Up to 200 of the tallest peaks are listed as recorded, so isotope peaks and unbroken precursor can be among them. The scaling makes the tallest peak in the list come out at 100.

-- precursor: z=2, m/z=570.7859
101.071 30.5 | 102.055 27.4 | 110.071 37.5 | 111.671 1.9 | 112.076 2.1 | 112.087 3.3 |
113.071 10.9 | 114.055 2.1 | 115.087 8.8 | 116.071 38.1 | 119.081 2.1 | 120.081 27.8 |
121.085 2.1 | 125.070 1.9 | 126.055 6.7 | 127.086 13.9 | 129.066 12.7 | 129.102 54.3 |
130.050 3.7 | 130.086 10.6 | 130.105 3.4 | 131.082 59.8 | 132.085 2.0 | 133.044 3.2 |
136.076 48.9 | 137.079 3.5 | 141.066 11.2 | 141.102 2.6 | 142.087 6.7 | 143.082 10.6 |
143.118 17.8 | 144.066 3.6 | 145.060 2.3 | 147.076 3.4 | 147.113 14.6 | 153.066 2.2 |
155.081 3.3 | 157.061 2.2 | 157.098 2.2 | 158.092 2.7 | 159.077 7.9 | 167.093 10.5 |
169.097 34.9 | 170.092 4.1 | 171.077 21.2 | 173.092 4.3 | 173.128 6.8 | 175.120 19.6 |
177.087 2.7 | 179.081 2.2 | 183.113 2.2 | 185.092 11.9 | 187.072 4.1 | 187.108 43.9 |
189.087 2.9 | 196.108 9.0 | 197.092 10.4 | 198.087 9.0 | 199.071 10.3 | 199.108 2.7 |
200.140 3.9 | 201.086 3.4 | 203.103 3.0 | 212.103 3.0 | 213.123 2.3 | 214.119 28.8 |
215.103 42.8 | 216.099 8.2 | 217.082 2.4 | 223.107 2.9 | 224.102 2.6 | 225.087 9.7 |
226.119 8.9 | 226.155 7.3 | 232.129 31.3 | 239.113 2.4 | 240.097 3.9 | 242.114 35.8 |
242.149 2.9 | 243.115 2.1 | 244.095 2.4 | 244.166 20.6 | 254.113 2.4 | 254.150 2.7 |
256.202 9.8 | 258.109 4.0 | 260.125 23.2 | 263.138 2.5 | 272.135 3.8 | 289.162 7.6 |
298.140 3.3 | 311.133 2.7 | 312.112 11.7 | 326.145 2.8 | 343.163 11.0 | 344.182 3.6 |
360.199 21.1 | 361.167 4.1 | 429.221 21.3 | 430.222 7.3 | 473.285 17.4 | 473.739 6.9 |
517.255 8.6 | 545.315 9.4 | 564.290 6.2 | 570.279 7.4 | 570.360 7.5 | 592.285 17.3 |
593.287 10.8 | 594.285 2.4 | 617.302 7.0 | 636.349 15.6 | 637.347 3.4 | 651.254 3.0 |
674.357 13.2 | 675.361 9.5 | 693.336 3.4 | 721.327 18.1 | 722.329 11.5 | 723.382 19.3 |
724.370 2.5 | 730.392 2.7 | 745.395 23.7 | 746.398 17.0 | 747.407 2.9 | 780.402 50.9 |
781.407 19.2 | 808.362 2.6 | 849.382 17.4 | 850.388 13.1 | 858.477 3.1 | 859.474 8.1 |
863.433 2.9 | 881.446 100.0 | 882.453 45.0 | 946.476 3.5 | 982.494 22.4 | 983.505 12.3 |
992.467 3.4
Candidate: [Carbamidomethyl]-TTTGSYIANR (85%)
Monoisotopic mass: 1139.5571 Da; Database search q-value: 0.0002; Protein's organism: Homo sapiens; Observed mass: 1139.557 Da; Order not fixed by the main ion series: none
What each peak is:
112.087,imm. R-NH3
131.082,a(1)
132.085,a(1) isotope
136.076,imm. Y
137.079,imm. Y isotope
158.092,y(1)-NH3
159.077,b(1)
175.120,y(1)
232.129,a(2)
242.114,b(2)-H2O
243.115,b(2)-H2O isotope
260.125,b(2)
272.135,y(2)-NH3
289.162,y(2)
343.163,b(3)-H2O
360.199,y(3)
473.285,y(4)
636.349,y(5)
637.347,y(5) isotope
723.382,y(6)
780.402,y(7)
781.407,y(7) isotope
863.433,y(8)-H2O
881.446,y(8)
882.453,y(8) isotope
982.494,y(9)
983.505,y(9) isotope

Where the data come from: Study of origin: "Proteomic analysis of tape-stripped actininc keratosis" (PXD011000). The origin of the sample is Homo sapiens. Sample conditions: material: skin stratum corneum (tape strip); clinical group: normal skin. Digestion was done with trypsin. Spectra were recorded on Q Exactive using HCD fragmentation.